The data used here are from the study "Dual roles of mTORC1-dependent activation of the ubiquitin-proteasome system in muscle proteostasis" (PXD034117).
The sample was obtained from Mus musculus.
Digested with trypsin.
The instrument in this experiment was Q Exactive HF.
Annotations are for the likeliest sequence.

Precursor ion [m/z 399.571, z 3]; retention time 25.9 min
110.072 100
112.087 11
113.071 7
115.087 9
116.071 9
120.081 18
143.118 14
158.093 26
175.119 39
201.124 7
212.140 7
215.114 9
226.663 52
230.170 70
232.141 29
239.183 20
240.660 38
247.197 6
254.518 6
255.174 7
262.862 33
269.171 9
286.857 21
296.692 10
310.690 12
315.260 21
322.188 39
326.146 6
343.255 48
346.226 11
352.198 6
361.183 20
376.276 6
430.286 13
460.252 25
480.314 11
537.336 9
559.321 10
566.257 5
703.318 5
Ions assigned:
- 175.119: y(1) +R
- 232.141: y(2) +G
- 361.183: y(3) +E
- 460.252: y(4) +V
- 559.321: y(5) +V
- 343.255: b(1) +[TMT6plex]-L
- 480.314: b(2) +H
- 240.660: b(2) 2+
- 537.336: b(3) +G
- 269.171: b(3) 2+
- 158.093: y(1)-NH3
- 215.114: y(2)-NH3
- 310.690: b(4)-H2O 2+
- 315.260: a(1)
- 201.124: internal-TV
- 110.072: H immonium
- 112.087: R-NH3 immonium
- 230.170: cleaved tag
Suggested sequence: [TMT6plex]-LHGTVVEGR
Match confidence: 99%
Monoisotopic mass: 1195.6876 Da
Intensity explained: 61%
Bonds covered: 8 of 8